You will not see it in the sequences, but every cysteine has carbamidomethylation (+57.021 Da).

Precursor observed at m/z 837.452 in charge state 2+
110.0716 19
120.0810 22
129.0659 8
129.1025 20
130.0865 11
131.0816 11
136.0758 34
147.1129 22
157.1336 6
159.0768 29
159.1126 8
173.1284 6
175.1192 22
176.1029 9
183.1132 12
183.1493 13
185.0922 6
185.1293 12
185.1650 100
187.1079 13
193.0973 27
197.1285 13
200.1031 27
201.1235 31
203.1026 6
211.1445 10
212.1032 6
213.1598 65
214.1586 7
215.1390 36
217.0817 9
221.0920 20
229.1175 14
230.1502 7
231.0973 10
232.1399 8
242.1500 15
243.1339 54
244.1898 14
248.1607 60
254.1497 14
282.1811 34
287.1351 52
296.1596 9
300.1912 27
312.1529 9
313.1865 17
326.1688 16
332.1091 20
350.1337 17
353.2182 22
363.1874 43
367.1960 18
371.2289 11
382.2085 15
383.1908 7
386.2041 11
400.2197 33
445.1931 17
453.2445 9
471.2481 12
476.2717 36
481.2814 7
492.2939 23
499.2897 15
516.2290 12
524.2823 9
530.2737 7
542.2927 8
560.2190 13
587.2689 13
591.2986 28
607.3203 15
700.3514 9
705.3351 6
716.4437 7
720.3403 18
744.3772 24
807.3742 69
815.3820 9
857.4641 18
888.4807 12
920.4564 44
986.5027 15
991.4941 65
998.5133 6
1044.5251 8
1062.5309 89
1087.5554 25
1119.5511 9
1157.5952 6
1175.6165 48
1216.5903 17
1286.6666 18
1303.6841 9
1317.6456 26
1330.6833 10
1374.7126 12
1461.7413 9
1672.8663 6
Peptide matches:
#1 VLSAQLAALSEDIDTK (99%)
Modified residues: none | Formula: C72H124N18O27 | Calculated mass: 1672.8883 Da | Explained intensity: 59% | Cleavages seen: 14 of 15 | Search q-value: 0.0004 | Measured neutral mass: 1672.889 Da | Stretches of unproven order: V1-L2
Ion assignments: 147.11 y1, 248.16 y2, 363.19 y3, 476.27 y4, 591.30 y5, 720.34 y6, 807.37 y7, 920.46 y8, 991.49 y9, 1062.53 y10, 1175.62 y11, 1303.68 y12, 1374.71 y13, 1461.74 y14, 213.16 b2, 300.19 b3, 371.23 b4, 499.29 b5, 129.10 y1-H2O, 130.09 y1-NH3, 230.15 y2-H2O, 1044.53 y10-H2O, 1157.60 y11-H2O, 282.18 b3-H2O, 353.22 b4-H2O, 481.28 b5-H2O, 185.17 a2, 131.08 int(SA-CO), 157.13 int(LA-CO), 159.08 int(SA), 173.13 int(LS-CO), 183.11 int(LS-H2O), 185.13 int(LA), 200.10 int(AQ), 201.12 int(LS), 217.08 int(SE), 229.12 int(DI), 242.15 int(QL), 287.14 int(SAQ), 313.19 int(AQL), 332.11 int(SED), 400.22 int(LSAQ), 445.19 int(LSED)

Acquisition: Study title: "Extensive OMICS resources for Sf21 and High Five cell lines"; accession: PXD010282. Organisms in this study: Spodoptera frugiperda and Trichoplusia ni. Experimental condition: strain: Sf21; material: cells; extract: tryptic peptides, high pH reversed-phase prefractionated; method: MaxQuant Andromeda peak list, HCD FTMS. Proteolysis: trypsin. The peak lists were processed by MaxQuant, which moves fragments of known charge to their 1+ m/z.